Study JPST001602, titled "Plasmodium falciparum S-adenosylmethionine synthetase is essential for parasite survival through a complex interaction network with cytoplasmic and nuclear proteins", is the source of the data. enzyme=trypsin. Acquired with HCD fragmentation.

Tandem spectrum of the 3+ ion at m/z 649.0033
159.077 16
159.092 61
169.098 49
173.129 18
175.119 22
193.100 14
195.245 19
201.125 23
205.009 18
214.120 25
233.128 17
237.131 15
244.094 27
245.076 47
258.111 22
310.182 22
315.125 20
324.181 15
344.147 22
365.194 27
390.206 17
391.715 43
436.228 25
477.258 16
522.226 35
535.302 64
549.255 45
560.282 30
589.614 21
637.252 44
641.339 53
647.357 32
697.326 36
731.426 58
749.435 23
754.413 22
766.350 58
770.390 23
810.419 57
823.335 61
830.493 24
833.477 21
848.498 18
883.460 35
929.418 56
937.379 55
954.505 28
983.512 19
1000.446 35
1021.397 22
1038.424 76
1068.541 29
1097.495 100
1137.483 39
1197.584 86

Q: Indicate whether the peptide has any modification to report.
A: None to report.

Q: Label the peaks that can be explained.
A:
ion	m/z
y1 +R	175.12
y3 +SQ	390.21
y6 +FND	766.35
y7 +Y	929.42
y8 +A	1000.45
y9 +P	1097.50
y9++	549.26
b2 +VH	237.13
b3 +Q	365.19
b4 +A	436.23
b5 +V	535.30
b7 +IT	749.44
b8 +V	848.50
b7-H2O	731.43
b8-H2O	830.49

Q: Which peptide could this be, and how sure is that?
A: VHQAVITVPAYFNDSQR (99%)